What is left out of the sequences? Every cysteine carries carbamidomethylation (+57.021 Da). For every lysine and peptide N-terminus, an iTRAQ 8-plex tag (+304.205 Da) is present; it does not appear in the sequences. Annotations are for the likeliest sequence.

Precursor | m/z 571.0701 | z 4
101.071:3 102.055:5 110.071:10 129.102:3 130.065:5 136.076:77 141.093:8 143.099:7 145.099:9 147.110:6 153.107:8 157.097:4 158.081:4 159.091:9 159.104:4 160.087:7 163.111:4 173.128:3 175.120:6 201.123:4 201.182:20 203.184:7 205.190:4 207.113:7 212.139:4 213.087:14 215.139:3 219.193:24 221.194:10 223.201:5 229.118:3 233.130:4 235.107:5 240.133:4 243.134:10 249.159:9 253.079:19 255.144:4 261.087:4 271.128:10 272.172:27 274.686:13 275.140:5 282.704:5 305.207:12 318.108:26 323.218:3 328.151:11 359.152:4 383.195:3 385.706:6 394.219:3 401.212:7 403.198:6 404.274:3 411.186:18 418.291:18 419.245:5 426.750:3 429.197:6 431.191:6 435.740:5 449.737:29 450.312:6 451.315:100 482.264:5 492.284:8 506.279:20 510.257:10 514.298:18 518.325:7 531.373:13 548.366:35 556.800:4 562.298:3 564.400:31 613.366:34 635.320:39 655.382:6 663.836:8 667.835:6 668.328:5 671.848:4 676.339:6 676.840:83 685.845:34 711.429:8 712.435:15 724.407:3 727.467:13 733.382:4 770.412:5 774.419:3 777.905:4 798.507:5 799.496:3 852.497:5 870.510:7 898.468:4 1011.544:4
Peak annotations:
y1 +K: 451.32
y2 +L: 564.40
y2²⁺: 282.70
y3 +Y: 727.47
y4 +A: 798.51
b2 +NV: 518.33
b3 +H: 655.38
b4 +D: 770.41
b4²⁺: 385.71
b5 +Q: 898.47
b5²⁺: 449.74
b6 +L: 1011.54
b6²⁺: 506.28
b8²⁺ +EE: 635.32
b9²⁺ +T: 685.85
b11²⁺ +IA: 777.91
b9-H2O²⁺: 676.84
b10-H2O²⁺: 733.38
internal AY-CO: 207.11
internal TI: 215.14
internal AY: 235.11
internal LE: 243.13
immonium Q: 101.07
immonium E: 102.06
immonium H: 110.07
immonium Y: 136.08
Call: NVHDQLEETIAYLK
Reliability: very strong
PTMs: only the fixed ones
Precursor error: -2.7 ppm
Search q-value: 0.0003
Source protein: Laminin subunit alpha-1 (C7M84_018410, A0A3R7MLL1)
Protein's organism: Penaeus vannamei
Neutral mass: 2280.251 Da

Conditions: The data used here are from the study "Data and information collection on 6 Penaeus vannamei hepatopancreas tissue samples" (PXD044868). The sample derives from Penaeus vannamei. Shrimp (Penaeus vannamei) were injected with dsRNA against interferon regulatory factor (PvIRF) or control EGFP dsRNA, then infected with white spot syndrome virus 12 h later. Hepatopancreas was collected 12 h after infection, pooled into three subgroups per group, and profiled by iTRAQ quantitative proteomics. Sample conditions: material: hepatopancreas; treatment: white spot syndrome virus infection; time: 12 h post infection. The protease used was trypsin. Spectra were acquired on Q Exactive HF.